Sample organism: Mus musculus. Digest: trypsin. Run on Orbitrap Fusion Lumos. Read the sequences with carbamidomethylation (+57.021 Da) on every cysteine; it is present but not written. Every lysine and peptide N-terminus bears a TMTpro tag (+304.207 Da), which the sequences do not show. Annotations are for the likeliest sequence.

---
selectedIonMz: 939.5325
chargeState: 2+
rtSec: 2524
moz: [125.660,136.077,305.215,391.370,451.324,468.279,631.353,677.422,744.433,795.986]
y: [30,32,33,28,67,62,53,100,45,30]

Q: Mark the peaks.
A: imm Y = 136.077; intact tag = 305.215; y1+ = 451.324; b1+ = 468.279; b2+ = 631.353; y3+ = 677.422; b3+ = 744.433

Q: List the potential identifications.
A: YYLLSQEPEK, 99%